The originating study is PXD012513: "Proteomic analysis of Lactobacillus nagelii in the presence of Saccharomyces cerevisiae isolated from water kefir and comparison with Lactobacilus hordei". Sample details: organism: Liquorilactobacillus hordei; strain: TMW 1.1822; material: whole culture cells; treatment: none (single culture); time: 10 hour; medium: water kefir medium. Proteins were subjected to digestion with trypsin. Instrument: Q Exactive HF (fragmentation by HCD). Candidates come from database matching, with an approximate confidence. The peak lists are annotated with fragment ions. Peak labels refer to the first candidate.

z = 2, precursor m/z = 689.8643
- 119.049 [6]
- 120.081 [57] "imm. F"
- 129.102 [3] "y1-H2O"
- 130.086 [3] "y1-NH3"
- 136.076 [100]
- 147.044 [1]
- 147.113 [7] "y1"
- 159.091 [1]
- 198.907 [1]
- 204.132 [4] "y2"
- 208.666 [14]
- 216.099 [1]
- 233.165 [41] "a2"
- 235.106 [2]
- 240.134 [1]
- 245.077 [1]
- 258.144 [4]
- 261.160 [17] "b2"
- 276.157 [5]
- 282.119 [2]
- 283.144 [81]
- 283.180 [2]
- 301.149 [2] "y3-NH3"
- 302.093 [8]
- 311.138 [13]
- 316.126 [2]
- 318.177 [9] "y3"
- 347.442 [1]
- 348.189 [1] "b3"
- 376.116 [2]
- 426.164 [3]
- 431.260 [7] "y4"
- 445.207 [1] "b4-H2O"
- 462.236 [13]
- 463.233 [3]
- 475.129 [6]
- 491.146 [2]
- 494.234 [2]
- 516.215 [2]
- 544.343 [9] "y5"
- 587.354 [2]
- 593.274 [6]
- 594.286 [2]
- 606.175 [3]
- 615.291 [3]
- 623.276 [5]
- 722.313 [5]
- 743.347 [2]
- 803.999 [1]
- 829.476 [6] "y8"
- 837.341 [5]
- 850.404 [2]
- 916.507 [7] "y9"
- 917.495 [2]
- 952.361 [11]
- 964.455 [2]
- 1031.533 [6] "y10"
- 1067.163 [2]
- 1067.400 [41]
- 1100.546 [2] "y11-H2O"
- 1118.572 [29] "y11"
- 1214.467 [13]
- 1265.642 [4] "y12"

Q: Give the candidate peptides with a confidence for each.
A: IFSDSGEVLLNGK, 99%
Probably co-isolated: YFDDDEMWEK, 2+, precursor 689.27. Ions: y2 (276.157) | b2 (311.138) | b3 (426.164) | y3 (462.236) | y4 (593.274) | y5 (722.313) | y6 (837.341) | y8 (1067.400) | y9 (1214.467)